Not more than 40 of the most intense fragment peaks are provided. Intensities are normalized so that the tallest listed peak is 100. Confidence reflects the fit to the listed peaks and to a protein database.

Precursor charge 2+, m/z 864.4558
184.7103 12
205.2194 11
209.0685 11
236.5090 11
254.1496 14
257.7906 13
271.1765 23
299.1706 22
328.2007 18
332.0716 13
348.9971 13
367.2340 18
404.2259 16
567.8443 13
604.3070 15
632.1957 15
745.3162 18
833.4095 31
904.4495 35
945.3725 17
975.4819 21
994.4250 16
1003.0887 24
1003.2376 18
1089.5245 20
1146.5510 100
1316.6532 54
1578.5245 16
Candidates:
1) IGAGLGIGNAAASAAEGTAR (confidence 0.90)
Mods: none
Elemental formula: C71H122N24O26
Calculated monoisotopic mass: 1726.8962 Da
Intensity explained: 55%
Bonds covered: 9 of 19
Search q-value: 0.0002
Protein: ATP synthase subunit c (atpE, Q8KGE8)
Residues: 18-37
Taxon: Chlorobaculum tepidum
Measured neutral mass: 1726.897 Da
Termini: one end was not made by the enzyme
Residues the ladder does not order: I1-G4, G6-I7, A12-A14, A15-E16, G17-R20
Explained peaks: y13 = 1146.5510; y15 = 1316.6532; y10 = 904.4495; y9 = 833.4095; a4 = 271.1765; b4 = 299.1706; y11 = 975.4819; y12 = 1089.5245; y4 = 404.2259; y6 = 604.3070

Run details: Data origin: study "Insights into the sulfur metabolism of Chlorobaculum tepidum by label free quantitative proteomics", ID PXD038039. This one is from Chlorobaculum tepidum TLS. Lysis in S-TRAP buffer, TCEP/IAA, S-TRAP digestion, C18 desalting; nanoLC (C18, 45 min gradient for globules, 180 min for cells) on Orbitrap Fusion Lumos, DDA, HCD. Recorded for this sample: material: whole cell lysate; time: 40 hours post incubation. Peptides were generated by digestion with trypsin. Fragmentation type: HCD.